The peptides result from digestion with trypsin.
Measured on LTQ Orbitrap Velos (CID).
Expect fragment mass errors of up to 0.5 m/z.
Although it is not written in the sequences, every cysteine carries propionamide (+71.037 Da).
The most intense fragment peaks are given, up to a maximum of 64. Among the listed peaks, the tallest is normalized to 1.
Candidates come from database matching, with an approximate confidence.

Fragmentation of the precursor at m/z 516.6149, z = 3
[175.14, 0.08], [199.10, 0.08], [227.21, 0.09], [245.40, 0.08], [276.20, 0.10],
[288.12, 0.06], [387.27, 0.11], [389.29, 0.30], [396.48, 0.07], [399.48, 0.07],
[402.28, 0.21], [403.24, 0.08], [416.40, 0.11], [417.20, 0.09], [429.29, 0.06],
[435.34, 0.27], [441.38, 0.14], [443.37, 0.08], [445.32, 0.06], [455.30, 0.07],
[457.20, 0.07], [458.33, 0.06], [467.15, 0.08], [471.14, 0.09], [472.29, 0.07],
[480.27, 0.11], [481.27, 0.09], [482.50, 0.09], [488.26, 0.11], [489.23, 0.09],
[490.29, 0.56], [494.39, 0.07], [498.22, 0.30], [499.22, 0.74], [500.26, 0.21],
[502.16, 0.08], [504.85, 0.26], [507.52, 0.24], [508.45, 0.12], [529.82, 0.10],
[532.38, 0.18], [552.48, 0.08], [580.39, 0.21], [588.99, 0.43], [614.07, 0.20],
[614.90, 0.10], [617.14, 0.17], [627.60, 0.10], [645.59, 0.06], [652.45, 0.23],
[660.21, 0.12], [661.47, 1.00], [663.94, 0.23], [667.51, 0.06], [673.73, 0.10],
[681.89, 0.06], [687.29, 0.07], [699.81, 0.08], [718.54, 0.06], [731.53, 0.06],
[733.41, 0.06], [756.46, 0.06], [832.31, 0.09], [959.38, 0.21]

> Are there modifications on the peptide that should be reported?
No, nothing to report.

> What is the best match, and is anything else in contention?
ILPIDYDEVTITR
Confidence in the match: confident, 99%

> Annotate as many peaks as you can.
175.14	y1
199.10	a2
227.21	b2
276.20	y2
389.29	y3
480.27	b8^2
490.29	y4
499.22	y8^2
529.82	b9^2
552.48	b5
580.39	b10^2
588.99	y5
652.45	y11-18^2
661.47	y11^2
959.38	b8

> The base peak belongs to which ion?
The signal at m/z 661.47 corresponds to y11^2, namely the last 11 residues (PIDYDEVTITR), charge 2+.

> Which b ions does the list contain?
b2, b5, b8, b9 and b10.